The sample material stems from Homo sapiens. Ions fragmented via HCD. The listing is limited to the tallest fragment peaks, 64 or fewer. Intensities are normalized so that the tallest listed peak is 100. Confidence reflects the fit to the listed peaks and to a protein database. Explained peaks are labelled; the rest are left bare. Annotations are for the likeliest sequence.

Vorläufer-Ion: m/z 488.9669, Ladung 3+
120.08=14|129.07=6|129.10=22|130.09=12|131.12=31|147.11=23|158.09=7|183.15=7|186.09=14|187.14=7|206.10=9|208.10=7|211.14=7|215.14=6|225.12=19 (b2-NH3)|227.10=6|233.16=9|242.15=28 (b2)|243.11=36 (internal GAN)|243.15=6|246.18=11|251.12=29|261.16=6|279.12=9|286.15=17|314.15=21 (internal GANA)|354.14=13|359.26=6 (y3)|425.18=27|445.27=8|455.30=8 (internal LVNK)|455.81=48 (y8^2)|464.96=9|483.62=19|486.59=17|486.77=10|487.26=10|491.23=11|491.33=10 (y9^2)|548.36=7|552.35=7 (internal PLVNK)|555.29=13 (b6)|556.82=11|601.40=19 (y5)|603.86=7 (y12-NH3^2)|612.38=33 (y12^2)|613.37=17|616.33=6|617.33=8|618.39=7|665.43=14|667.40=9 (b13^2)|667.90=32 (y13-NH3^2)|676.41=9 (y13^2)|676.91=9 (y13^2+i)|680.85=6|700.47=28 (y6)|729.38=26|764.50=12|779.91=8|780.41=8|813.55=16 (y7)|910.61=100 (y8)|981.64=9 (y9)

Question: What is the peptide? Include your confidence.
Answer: IQGANAPLVNKKVI
P(correct): 99%
Other candidates: -

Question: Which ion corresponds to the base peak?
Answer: The peak at m/z 910.61 is the ion y8, which here means the last 8 residues (PLVNKKVI), charge 1+.

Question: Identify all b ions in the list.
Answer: b2, b6 and b13.

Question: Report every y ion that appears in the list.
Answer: y3, y5, y6, y7, y8, y9, y12 and y13.